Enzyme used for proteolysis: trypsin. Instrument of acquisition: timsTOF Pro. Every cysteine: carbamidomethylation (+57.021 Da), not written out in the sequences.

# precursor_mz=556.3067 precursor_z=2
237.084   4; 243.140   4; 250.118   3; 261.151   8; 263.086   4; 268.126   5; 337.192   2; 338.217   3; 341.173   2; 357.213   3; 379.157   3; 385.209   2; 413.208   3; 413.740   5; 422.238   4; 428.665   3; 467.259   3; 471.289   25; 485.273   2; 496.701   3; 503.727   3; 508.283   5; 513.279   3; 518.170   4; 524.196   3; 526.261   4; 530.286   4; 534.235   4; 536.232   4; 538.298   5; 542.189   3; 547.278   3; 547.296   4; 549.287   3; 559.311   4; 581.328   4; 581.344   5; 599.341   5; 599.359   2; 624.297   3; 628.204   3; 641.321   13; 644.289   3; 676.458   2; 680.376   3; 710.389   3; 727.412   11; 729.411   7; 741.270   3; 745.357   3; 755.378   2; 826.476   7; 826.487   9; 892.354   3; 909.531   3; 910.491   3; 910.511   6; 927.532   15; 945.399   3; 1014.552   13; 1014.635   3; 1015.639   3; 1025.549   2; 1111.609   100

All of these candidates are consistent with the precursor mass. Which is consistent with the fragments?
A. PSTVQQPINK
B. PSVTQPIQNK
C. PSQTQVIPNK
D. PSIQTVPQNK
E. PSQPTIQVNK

A, sequence PSTVQQPINK.

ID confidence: 0.99
Peak annotations: p at 1111.609 | y4 at 471.289 | y8 at 927.532 | y9 at 1014.552 | b6 at 641.321 | y6 at 727.412 | y2 at 261.151 | y7 at 826.476 | b3-H2O at 268.126 | y7²⁺ at 413.740 | p-H2O²⁺ at 547.296 | y6-NH3 at 710.389 | internal QQPI at 467.259 | y8-H2O at 909.531 | y3-NH3 at 357.213 | y8-NH3 at 910.491 | b6-NH3 at 624.297 | y5 at 599.359 | b4 at 385.209